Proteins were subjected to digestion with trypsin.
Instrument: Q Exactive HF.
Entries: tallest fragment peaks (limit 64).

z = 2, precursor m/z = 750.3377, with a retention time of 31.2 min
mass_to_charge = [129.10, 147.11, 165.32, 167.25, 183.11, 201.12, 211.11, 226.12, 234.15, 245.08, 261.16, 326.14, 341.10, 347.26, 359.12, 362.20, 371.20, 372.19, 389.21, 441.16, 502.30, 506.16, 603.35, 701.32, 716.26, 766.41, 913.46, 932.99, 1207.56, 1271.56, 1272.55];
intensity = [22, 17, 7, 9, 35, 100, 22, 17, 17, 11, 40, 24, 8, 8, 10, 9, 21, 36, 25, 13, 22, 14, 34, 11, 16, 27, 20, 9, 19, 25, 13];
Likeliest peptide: EVDDQM[Oxidation]YTIQNK, probability 99%
Mods: oxidation on M6
Explained intensity: 77%
Bonds covered: 8 of 11
Order not fixed by the main ion series: E1-V2, D3-Q5
Marked peaks:
y_1-H2O	129.10
y_1	147.11
a_2	201.12
b_2-H2O	211.11
y_2	261.16
b_3-H2O	326.14
DDQ internal	359.12
y_3-H2O	371.20
y_3-NH3	372.19
y_3	389.21
b_4-H2O	441.16
y_4	502.30
DDQM[Oxidation] internal	506.16
y_5	603.35
b_6-H2O	716.26
y_6	766.41
y_7	913.46
y_10-CH4SO	1207.56
y_10	1271.56